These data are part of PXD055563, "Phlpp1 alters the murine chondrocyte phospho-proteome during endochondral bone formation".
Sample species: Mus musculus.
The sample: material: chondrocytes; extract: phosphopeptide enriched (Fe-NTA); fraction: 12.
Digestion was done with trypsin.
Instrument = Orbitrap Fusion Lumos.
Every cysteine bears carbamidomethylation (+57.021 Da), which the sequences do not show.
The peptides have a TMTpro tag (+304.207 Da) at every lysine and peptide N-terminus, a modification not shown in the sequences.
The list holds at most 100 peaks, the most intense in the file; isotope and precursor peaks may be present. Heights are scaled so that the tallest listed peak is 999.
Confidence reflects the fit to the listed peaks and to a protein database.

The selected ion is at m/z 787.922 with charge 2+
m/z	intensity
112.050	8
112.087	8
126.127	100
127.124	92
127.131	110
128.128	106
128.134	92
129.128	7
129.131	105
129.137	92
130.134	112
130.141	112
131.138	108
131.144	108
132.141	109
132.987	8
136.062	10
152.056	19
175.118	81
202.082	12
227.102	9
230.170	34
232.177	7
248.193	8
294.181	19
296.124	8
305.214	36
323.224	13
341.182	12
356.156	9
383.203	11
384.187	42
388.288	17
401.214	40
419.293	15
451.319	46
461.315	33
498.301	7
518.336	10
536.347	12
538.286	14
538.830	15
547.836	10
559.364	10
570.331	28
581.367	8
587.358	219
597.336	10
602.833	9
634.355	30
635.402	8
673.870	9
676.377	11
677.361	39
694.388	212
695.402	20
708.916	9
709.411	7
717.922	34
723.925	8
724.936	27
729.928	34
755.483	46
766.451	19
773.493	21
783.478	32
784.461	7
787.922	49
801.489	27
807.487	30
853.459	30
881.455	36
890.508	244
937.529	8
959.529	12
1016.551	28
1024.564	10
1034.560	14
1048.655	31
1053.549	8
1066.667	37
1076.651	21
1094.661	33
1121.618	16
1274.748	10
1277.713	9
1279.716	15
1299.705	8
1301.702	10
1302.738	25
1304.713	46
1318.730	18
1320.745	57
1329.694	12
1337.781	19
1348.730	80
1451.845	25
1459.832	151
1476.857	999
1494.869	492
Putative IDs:
- RGS[+79.9663]PVPPVPER (99%)
PTMs: phosphorylation on S3
Theoretical neutral mass: 1573.8302 Da
Intensity explained: 48%
From protein: Protein FAM83H (Fam83h, Q148V8)
Protein's organism: Mus musculus
Measured neutral mass: 1573.829 Da
Order taken from the database: P4-V5, P9-E10
Matched peaks: R-NH3 immonium 112.087 | reporter 126.127 | reporter 127.124 | reporter 127.131 | reporter 128.128 | reporter 128.134 | reporter 129.128 | reporter 129.131 | reporter 129.137 | reporter 130.134 | reporter 130.141 | reporter 131.138 | reporter 131.144 | reporter 132.141 | y1 175.118 | int PVP 294.181 | cleaved tag 305.214 | y3-H2O 383.203 | y3-NH3 384.187 | y3 401.214 | b1 461.315 | b2 518.336 | b7++ 538.286 | b8-H3PO4++ 538.830 | b3-H3PO4 587.358 | y5 597.336 | y6-H2O 676.377 | y6-NH3 677.361 | y6 694.388 | b5-H3PO4 783.478 | precursor++ 787.922 | a5 853.459 | b5 881.455 | y8 890.508 | y9-H3PO4 959.529 | y10-H3PO4 1016.551 | b8-H3PO4 1076.651 | b10-H3PO4 1302.738